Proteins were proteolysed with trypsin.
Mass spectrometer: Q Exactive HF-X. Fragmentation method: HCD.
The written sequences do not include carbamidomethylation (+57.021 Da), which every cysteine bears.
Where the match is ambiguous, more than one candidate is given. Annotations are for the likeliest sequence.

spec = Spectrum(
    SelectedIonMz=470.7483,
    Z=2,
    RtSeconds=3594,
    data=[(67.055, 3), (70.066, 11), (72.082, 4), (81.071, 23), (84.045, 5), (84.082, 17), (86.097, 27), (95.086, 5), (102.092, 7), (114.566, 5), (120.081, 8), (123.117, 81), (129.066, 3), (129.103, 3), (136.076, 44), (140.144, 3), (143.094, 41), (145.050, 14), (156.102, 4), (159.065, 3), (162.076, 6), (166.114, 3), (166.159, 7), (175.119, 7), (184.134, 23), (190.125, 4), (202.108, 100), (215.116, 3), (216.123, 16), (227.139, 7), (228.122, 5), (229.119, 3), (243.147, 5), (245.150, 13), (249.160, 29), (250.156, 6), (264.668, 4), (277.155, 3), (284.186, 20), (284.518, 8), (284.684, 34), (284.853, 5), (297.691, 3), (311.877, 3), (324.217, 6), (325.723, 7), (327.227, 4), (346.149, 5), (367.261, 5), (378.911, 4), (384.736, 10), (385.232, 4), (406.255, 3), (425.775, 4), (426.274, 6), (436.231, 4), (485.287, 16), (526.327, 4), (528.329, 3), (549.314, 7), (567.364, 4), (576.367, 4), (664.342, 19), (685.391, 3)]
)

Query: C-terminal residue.
R (arginine).

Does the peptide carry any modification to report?
No, nothing to report.

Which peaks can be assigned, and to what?
86.097 immonium L/I; 120.081 immonium F; 136.076 immonium Y; 175.119 y1; 249.160 a2; 277.155 b2; 436.231 y3; 549.314 y4; 664.342 y5

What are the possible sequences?
YIDIFNR
Estimated confidence: strong

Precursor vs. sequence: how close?
The theoretical m/z is 470.7480, which gives an error of +0.7 ppm.

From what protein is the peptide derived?
Eukaryotic translation initiation factor 3 subunit C (EIF3c, D8LM18), residues 777 to 783.

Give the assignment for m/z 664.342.
The annotation at m/z 664.342 is y5, which stands for the last 5 residues (DIFNR), charge 1+.